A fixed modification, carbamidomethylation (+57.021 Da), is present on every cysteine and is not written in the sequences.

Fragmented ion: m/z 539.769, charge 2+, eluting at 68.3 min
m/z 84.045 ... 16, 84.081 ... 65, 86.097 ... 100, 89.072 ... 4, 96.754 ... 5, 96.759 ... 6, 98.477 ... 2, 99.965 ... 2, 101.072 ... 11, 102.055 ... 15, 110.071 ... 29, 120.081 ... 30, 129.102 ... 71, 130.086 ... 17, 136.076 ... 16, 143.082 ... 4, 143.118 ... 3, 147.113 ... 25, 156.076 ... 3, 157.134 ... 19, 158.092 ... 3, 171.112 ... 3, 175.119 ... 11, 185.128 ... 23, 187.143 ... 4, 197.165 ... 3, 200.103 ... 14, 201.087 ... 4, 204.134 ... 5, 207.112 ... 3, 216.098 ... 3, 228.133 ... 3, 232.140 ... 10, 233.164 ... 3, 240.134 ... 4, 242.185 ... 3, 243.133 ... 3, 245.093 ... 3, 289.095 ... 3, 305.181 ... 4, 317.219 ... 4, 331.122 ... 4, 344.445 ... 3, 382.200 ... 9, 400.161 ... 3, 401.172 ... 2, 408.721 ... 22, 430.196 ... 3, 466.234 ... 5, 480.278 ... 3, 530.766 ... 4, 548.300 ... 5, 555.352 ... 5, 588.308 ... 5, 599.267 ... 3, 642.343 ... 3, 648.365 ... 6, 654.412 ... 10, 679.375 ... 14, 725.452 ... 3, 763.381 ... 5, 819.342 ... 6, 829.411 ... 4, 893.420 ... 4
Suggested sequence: FDHAQYGLK
Confidence in the match: confident
Lower-ranked matches: none in contention
PTMs: none
Elemental formula: C50H71N13O14
Explained intensity: 68%
From protein: Flavin-containing monooxygenase (TRIADDRAFT_50681, B3S5B7)
Location: 258-266
Annotated peaks:
| m/z | ion |
|---|---|
| 84.045 | imm Q-NH3 |
| 84.081 | imm K-NH3 |
| 86.097 | imm L/I |
| 101.072 | imm Q |
| 110.071 | imm H |
| 120.081 | imm F |
| 129.102 | y1-H2O |
| 130.086 | y1-NH3 |
| 136.076 | imm Y |
| 143.118 | internal-GL-CO |
| 147.113 | y1 |
| 171.112 | internal-GL |
| 200.103 | internal-AQ |
| 242.185 | y2-H2O |
| 245.093 | b2-H2O |
| 317.219 | y3 |
| 400.161 | b3 |
| 401.172 | b7-H2O++ |
| 408.721 | y7++ |
| 466.234 | y8++ |
| 480.278 | y4 |
| 530.766 | parent-H2O++ |
| 679.375 | y6 |
| 819.342 | b7 |

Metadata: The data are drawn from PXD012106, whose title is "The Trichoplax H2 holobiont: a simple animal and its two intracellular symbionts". Source species: Trichoplax sp. H2. Proteolysis: trypsin. Mass spectrometer: Q Exactive. Fragmentation method: HCD.